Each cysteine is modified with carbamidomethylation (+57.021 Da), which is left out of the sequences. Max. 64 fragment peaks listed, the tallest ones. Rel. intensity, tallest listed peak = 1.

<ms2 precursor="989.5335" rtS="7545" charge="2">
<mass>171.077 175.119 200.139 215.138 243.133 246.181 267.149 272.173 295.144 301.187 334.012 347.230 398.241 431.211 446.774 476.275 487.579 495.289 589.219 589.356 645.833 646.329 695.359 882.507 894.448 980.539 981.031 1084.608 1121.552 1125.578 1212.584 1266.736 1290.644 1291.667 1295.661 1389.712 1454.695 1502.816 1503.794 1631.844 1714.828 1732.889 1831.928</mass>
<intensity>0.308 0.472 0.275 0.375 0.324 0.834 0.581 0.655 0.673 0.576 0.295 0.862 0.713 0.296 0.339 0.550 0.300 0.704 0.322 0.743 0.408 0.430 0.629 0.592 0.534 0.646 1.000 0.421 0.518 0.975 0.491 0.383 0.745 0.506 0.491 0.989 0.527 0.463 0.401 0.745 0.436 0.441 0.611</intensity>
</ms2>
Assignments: 246.181 is y(2) +VK, 347.230 is y(3) +T, 476.275 is y(4) +E, 589.356 is y(5) +L, 295.144 is b(2) +FF, 894.448 is b(7), 1290.644 is b(11), 645.833 is b(11) 2+, 1389.712 is b(12) +V, 695.359 is b(12) 2+, 1502.816 is b(13) +L, 1631.844 is b(14) +E, 1732.889 is b(15) +T, 267.149 is a(2), 980.539 is prec-H2O 2+, 981.031 is prec-NH3 2+, 215.138 is LE-CO internal, 243.133 is LE internal, 646.329 is b(11) 2+ 13C
Sequence: FFETVNRPEGLVLETVK
Confidence: 99%
Also possible: none in contention
Elemental formula: C91H144N22O27 | Calculated mass: 1977.0571 Da | Error: -2.4 ppm | Matched intensity: 51% | Bonds covered: 7 of 16 | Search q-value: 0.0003 | Protein: Isoleucine--tRNA ligase (ileS, O66651) | Taxon: Aquifex aeolicus | Measured neutral mass: 1977.052 Da | Residues the ladder does not order: E3-R7, P8-L11, V16-K17

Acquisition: Biological source: Aquifex aeolicus. Protein digestion was performed with trypsin. Setup: Q Exactive, HCD.